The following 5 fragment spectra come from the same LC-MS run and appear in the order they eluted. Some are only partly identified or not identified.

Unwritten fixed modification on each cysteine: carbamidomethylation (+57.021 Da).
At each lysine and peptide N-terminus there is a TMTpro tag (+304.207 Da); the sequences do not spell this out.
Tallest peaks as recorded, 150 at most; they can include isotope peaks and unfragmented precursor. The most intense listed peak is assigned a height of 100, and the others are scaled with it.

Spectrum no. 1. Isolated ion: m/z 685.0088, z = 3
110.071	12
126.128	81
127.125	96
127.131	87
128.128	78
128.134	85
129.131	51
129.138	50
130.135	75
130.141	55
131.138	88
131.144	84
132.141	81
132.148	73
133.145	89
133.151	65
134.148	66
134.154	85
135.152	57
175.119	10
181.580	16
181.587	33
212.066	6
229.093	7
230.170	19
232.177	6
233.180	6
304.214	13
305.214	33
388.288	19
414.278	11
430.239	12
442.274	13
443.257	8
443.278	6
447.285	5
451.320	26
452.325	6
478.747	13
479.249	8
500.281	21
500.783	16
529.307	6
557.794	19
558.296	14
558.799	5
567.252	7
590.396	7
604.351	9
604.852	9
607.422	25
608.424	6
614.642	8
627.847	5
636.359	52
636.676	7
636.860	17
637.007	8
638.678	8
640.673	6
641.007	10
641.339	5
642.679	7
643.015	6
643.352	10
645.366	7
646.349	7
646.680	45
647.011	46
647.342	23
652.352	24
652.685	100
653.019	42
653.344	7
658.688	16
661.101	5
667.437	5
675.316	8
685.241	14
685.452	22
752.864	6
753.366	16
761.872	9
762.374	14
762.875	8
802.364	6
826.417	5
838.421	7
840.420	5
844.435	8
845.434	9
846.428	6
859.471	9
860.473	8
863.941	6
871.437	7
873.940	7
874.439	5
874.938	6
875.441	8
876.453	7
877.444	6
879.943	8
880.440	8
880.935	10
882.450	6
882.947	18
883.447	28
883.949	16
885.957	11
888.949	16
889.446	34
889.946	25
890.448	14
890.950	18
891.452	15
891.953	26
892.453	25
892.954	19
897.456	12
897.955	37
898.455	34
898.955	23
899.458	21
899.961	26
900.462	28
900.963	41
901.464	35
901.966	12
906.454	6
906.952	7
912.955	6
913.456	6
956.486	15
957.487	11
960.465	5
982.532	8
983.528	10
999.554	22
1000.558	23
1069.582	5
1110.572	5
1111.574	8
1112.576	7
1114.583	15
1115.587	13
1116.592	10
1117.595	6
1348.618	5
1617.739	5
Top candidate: HSSS(+79.97)RN(+0.98)NYDRK - 80%
Ions assigned: 451.320 y1, 607.422 y2, 304.214 y2^2, 443.257 y4^2, 999.554 y5, 500.281 y5^2, 1114.583 y6, 557.794 y6^2, 442.274 b1, 529.307 b2, 590.396 y2-NH3, 982.532 y5-NH3, 956.486 b6-H3PO4, 478.747 b6-H3PO4^2, 1348.618 b9-H3PO4, 752.864 b10-H3PO4^2, 414.278 a1, 652.352 precursor-H3PO4^3, 110.071 imm H, 305.214 tag ion, 126.128 reporter, 127.125 reporter, 127.131 reporter, 128.128 reporter, 128.134 reporter, 129.131 reporter, 129.138 reporter, 130.135 reporter, 130.141 reporter, 131.138 reporter, 131.144 reporter, 132.141 reporter, 132.148 reporter, 133.145 reporter, 133.151 reporter, 134.148 reporter, 134.154 reporter, 135.152 reporter, 443.278 b1+i, 452.325 y1+i, 479.249 b6-H3PO4^2+i, 500.783 y5^2+i, 558.296 y6^2+i, 558.799 y6^2+2i, 608.424 y2+i, 957.487 b6-H3PO4+i, 983.528 y5-NH3+i, 1000.558 y5+i, 1115.587 y6+i, 1116.592 y6+2i, 1117.595 y6+3i

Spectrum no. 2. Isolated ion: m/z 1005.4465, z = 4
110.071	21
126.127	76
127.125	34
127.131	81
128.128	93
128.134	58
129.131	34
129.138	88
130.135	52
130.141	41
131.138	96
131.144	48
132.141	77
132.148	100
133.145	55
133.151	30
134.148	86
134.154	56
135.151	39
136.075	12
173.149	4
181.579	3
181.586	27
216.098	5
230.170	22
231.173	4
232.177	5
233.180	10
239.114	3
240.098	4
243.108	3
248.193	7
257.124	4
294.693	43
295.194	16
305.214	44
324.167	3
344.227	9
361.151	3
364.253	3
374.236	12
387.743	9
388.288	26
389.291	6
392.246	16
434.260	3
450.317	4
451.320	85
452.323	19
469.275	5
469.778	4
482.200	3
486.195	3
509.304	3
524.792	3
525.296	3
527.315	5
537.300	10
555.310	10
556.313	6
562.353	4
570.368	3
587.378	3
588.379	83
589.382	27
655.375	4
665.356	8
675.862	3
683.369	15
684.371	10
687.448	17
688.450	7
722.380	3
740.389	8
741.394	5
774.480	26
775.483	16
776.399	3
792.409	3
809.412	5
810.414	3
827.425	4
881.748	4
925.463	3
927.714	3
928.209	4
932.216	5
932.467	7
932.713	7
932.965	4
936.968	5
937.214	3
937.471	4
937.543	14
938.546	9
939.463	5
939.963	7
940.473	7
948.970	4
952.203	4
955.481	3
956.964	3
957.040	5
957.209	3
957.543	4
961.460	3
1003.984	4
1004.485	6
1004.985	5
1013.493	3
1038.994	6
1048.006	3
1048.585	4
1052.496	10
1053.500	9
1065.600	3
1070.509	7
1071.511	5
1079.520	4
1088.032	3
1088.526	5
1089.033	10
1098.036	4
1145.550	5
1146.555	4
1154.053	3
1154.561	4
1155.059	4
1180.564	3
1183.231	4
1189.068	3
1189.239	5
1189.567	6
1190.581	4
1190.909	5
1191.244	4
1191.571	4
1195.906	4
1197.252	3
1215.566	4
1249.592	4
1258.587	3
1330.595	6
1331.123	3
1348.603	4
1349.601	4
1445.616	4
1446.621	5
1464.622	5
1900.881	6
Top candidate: SYQGSQDYDDKES(+79.97)VNS(+79.97)S(+79.97)SQQYSVHK - 25%; alternatively SYQGSQDYDDKES(+79.97)VNS(+79.97)SS(+79.97)QQYSVHK - 20%; alternatively SYQGSQDYDDKES(+79.97)VNSS(+79.97)S(+79.97)QQYSVHK - 15%; alternatively SYQGSQDYDDKESVNS(+79.97)S(+79.97)S(+79.97)QQYSVHK - 10%
The peaks do not settle the modification site.
Ions assigned, assuming the first: 451.320 y1, 588.379 y2, 294.693 y2^2, 687.448 y3, 344.227 y3^2, 774.480 y4, 387.743 y4^2, 937.543 y5, 469.275 y5^2, 1065.600 y6, 392.246 b1, 555.310 b2, 683.369 b3, 740.389 b4, 827.425 b5, 955.481 b6, 1070.509 b7, 1348.603 b9, 570.368 y2-H2O, 1048.585 y6-NH3, 524.792 y6-NH3^2, 537.300 b2-H2O, 665.356 b3-H2O, 722.380 b4-H2O, 809.412 b5-H2O, 1052.496 b7-H2O, 1215.566 b8-H2O, 1330.595 b9-H2O, 1445.616 b10-H2O, 939.463 b11-H2O^2, 1154.053 b15-H3PO4^2, 364.253 a1, 527.315 a2, 655.375 a3, 216.098 internal SQ, 257.124 internal QQ, 324.167 internal SVH, 562.353 internal KE, 792.409 internal DDKE, 110.071 imm H, 136.075 imm Y, 305.214 tag ion, 126.127 reporter, 127.125 reporter, 127.131 reporter, 128.128 reporter, 128.134 reporter, 129.131 reporter, 129.138 reporter, 130.135 reporter, 130.141 reporter, 131.138 reporter, 131.144 reporter, 132.141 reporter, 132.148 reporter, 133.145 reporter, 133.151 reporter, 134.148 reporter, 134.154 reporter, 135.151 reporter, 295.194 y2^2+i, 452.323 y1+i, 469.778 y5^2+i, 525.296 y6-NH3^2+i, 556.313 b2+i, 589.382 y2+i, 684.371 b3+i, 688.450 y3+i, 741.394 b4+i, 775.483 y4+i, 810.414 b5-H2O+i, 938.546 y5+i, 939.963 b11-H2O^2+i, 940.473 b11-H2O^2+2i, 1053.500 b7-H2O+i, 1071.511 b7+i, 1154.561 b15-H3PO4^2+i, 1155.059 b15-H3PO4^2+2i, 1349.601 b9+i, 1446.621 b10-H2O+i

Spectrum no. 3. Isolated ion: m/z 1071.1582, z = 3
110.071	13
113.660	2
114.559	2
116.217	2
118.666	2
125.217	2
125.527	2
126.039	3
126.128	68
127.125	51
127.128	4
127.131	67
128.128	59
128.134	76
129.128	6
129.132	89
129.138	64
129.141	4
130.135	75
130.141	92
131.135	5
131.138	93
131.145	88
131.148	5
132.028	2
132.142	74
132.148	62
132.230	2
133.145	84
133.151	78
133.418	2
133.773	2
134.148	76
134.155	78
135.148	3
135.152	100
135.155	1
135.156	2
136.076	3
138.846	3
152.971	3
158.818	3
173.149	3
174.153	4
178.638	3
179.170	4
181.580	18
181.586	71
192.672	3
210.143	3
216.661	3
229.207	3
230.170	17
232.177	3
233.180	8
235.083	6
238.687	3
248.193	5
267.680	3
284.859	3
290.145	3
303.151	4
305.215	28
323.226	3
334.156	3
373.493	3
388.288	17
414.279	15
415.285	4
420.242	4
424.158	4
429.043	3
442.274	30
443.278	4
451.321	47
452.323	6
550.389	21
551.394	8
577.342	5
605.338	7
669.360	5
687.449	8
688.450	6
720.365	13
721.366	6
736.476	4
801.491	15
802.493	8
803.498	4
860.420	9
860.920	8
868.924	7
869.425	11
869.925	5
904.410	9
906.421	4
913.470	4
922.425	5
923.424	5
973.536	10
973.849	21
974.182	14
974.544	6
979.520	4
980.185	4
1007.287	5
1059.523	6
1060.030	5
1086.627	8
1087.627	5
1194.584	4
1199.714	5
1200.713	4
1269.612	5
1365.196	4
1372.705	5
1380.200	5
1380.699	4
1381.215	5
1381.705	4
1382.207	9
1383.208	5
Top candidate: HYDS(+79.97)DKS(+79.97)S(+79.97)EDIIGDNHVK - 70%
Ions assigned: 451.321 y1, 550.389 y2, 687.449 y3, 801.491 y4, 973.536 y6, 1086.627 y7, 1199.714 y8, 442.274 b1, 605.338 b2, 720.365 b3, 904.410 b5-H3PO4, 414.279 a1, 577.342 a2, 424.158 internal GDNH, 110.071 imm H, 136.076 imm Y, 305.215 tag ion, 126.128 reporter, 127.125 reporter, 127.128 reporter, 127.131 reporter, 128.128 reporter, 128.134 reporter, 129.128 reporter, 129.132 reporter, 129.138 reporter, 129.141 reporter, 130.135 reporter, 130.141 reporter, 131.135 reporter, 131.138 reporter, 131.145 reporter, 131.148 reporter, 132.142 reporter, 132.148 reporter, 133.145 reporter, 133.151 reporter, 134.148 reporter, 134.155 reporter, 135.148 reporter, 135.152 reporter, 135.155 reporter, 135.156 reporter, 415.285 a1+i, 443.278 b1+i, 452.323 y1+i, 551.394 y2+i, 688.450 y3+i, 721.366 b3+i, 802.493 y4+i, 803.498 y4+2i, 974.544 y6+i, 1087.627 y7+i, 1200.713 y8+i

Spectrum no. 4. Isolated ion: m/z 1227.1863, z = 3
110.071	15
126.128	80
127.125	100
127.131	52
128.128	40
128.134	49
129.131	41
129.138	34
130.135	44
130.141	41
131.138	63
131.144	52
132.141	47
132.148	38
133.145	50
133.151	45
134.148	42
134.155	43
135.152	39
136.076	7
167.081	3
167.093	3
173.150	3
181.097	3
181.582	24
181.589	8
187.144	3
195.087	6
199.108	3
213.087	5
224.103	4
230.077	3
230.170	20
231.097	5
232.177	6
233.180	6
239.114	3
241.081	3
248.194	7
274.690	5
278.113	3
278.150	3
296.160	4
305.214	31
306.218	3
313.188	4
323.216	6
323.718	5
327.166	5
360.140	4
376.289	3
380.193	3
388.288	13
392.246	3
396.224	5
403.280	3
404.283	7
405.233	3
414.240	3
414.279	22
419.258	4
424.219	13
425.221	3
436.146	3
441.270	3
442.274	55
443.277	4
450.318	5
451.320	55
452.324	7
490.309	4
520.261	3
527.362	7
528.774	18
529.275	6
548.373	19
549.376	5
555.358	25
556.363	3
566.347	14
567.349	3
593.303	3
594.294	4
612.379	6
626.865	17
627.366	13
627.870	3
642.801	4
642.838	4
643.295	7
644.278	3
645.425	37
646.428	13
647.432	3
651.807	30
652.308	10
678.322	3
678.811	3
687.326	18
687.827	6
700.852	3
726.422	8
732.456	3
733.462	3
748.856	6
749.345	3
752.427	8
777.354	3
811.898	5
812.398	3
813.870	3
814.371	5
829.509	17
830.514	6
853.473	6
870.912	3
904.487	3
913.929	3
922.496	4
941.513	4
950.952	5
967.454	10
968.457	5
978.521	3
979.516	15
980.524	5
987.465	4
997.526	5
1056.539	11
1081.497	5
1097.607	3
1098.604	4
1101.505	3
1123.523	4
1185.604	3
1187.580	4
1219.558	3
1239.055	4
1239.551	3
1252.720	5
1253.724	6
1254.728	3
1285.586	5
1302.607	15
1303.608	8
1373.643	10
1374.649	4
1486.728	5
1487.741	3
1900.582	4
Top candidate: HIGNTNDMDAIYNGPS(+79.97)DVS(+79.97)HGS(+79.97)TWDK - 55%; alternatively HIGNTNDMDAIY(+79.97)NGPSDVS(+79.97)HGS(+79.97)TWDK - 15%; alternatively HIGNTNDMDAIY(+79.97)NGPS(+79.97)DVSHGS(+79.97)TWDK - 10%; alternatively HIGNTNDMDAIY(+79.97)NGPS(+79.97)DVS(+79.97)HGSTWDK - 10%
The peaks do not settle the modification site.
Taxon: Plasmodium falciparum
Ions assigned, assuming the first: 451.320 y1, 566.347 y2, 752.427 y3, 853.473 y4, 442.274 b1, 555.358 b2, 612.379 b3, 726.422 b4, 414.240 b5^2, 941.513 b6, 1056.539 b7, 528.774 b7^2, 1187.580 b8, 594.294 b8^2, 1302.607 b9, 651.807 b9^2, 1373.643 b10, 687.326 b10^2, 1486.728 b11, 922.496 y5-H3PO4, 979.516 y6-H3PO4, 749.345 y10-H3PO4^2, 405.233 b5-H2O^2, 520.261 b7-NH3^2, 1285.586 b9-NH3, 642.801 b9-H2O^2, 643.295 b9-NH3^2, 678.322 b10-H2O^2, 678.811 b10-NH3^2, 950.952 b15-NH3^2, 414.279 a1, 527.362 a2, 167.093 internal HG-CO, 195.087 internal HG, 230.077 internal ND, 278.113 internal YN, 110.071 imm H, 136.076 imm Y, 305.214 tag ion, 126.128 reporter, 127.125 reporter, 127.131 reporter, 128.128 reporter, 128.134 reporter, 129.131 reporter, 129.138 reporter, 130.135 reporter, 130.141 reporter, 131.138 reporter, 131.144 reporter, 132.141 reporter, 132.148 reporter, 133.145 reporter, 133.151 reporter, 134.148 reporter, 134.155 reporter, 135.152 reporter, 306.218 tag ion+i, 443.277 b1+i, 452.324 y1+i, 529.275 b7^2+i, 556.363 b2+i, 567.349 y2+i, 652.308 b9^2+i, 687.827 b10^2+i, 980.524 y6-H3PO4+i, 1303.608 b9+i, 1374.649 b10+i, 1487.741 b11+i

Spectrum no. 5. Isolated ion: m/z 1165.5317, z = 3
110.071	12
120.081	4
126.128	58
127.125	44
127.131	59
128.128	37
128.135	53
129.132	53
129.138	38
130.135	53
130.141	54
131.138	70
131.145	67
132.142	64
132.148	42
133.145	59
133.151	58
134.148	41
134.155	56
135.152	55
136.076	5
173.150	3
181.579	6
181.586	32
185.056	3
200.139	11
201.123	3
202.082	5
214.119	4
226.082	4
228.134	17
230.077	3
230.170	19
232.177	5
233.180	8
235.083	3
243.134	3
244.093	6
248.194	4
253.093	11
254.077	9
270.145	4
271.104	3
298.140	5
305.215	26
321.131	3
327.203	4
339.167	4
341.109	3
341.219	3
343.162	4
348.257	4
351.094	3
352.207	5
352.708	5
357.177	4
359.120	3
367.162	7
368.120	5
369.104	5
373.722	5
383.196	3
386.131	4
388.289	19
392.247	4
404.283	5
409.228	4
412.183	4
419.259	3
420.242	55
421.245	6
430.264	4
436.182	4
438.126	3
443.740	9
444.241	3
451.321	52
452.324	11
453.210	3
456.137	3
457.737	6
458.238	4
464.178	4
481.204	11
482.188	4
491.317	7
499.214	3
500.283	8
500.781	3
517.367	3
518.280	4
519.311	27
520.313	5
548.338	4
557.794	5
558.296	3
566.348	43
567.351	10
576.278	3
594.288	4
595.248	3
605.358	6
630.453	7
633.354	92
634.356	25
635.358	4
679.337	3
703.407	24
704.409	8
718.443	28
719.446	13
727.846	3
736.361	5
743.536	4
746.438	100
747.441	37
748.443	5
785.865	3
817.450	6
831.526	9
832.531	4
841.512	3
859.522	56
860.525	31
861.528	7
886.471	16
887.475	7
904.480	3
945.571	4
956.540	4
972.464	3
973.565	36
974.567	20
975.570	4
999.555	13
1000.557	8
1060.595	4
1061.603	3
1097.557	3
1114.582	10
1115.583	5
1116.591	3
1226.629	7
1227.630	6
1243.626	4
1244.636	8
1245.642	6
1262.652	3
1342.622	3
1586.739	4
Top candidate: DVNLINNM(+15.99)NSDMDFSDDMLLENT(+79.97)K at M+2 - 25%; alternatively DVNLINNMNS(+79.97)DMDFSDDM(+15.99)LLENTK at M+2 - 15%; alternatively DVNLINNM(+15.99)NSDMDFS(+79.97)DDMLLENTK at M+2 - 10%; alternatively DVNLINNMNS(+79.97)DM(+15.99)DFSDDMLLENTK at M+2 - 5%
The peaks do not settle the modification site.
Ions assigned, assuming the first: 451.321 y1, 420.242 b1, 519.311 b2, 633.354 b3, 746.438 b4, 859.522 b5, 973.565 b6, 841.512 b5-H2O, 956.540 b6-NH3, 392.247 a1, 491.317 a2, 605.358 a3, 718.443 a4, 831.526 a5, 945.571 a6, 200.139 internal NL-CO, 202.082 internal NS, 214.119 internal VN, 226.082 internal EN-H2O, 228.134 internal NL, 243.134 internal LE, 244.093 internal EN, 327.203 internal VNL, 339.167 internal LEN-H2O, 341.219 internal NLI, 357.177 internal LEN, 120.081 imm F, 305.215 tag ion, 126.128 reporter, 127.125 reporter, 127.131 reporter, 128.128 reporter, 128.135 reporter, 129.132 reporter, 129.138 reporter, 130.135 reporter, 130.141 reporter, 131.138 reporter, 131.145 reporter, 132.142 reporter, 132.148 reporter, 133.145 reporter, 133.151 reporter, 134.148 reporter, 134.155 reporter, 135.152 reporter, 421.245 b1+i, 452.324 y1+i, 520.313 b2+i, 634.356 b3+i, 635.358 b3+2i, 719.446 a4+i, 747.441 b4+i, 748.443 b4+2i, 832.531 a5+i, 860.525 b5+i, 861.528 b5+2i, 974.567 b6+i, 975.570 b6+2i

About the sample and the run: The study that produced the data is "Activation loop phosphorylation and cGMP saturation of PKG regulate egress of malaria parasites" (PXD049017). The biological material was derived from Plasmodium falciparum 3D7. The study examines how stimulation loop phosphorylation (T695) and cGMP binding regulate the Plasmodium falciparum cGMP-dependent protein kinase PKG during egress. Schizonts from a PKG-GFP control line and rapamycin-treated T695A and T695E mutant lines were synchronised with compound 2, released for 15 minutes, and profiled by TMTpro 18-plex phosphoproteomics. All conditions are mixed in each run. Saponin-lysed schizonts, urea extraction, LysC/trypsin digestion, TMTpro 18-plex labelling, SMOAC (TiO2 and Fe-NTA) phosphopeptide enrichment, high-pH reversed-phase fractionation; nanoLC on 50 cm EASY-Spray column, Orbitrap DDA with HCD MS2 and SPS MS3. Conditions of this sample: strain: 3D7; material: schizonts; treatment: compound 2 for 2 h then washout for 15 min; extract: phosphopeptides (SMOAC TiO2 and Fe-NTA), high pH reversed-phase fraction; tmt mix: PKG-GFP control, pkg T695A and pkg T695E lines (rapamycin treated), 3 biological x 2 technical replicates; fraction: 4. Digestion: trypsin. Peptides were fragmented with HCD and the spectra were recorded on Orbitrap Eclipse.